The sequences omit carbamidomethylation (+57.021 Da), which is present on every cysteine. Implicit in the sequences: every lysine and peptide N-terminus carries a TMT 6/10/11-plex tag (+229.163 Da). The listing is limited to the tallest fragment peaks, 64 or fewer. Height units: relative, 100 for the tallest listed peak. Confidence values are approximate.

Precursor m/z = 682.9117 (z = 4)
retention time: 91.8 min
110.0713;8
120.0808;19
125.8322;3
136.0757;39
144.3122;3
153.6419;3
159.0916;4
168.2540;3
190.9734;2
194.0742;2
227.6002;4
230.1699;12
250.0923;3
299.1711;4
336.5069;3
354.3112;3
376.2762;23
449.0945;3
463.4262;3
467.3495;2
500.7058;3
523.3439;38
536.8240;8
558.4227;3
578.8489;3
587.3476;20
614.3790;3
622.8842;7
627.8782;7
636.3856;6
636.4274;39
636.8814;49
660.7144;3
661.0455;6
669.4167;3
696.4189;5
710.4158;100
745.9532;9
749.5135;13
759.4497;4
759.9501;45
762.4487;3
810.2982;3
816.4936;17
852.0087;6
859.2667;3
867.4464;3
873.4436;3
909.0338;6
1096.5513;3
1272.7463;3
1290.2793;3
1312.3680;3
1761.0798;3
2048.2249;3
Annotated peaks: y1 at 376.2762 | y2 at 523.3439 | y3 at 636.4274 | y4 at 749.5135 | b5++ at 536.8240 | b6++ at 587.3476 | b7 at 1272.7463 | b7++ at 636.8814 | b8++ at 710.4158 | b9++ at 759.9501 | b10++ at 816.4936 | b11++ at 852.0087 | b12++ at 909.0338 | b7-H2O++ at 627.8782 | int LAN at 299.1711 | immonium F at 120.0808 | immonium Y at 136.0757 | tag ion at 230.1699
Candidate: KLEQDTVFVLANYILFK, 0.99
Chemical formula: C122[13C]12H213N24[15N]3O32
Calculated monoisotopic mass: 2727.6184 Da
Backbone bonds with an ion: 12 of 16
Observed mass: 2727.618 Da

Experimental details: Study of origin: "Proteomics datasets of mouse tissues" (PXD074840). The sample was obtained from Mus musculus. Sample details: strain: C57BL/6N; sex: male and female mixed in TMT set. Proteolytic enzyme: trypsin. Instrument = Orbitrap Exploris 240; fragmentation = HCD.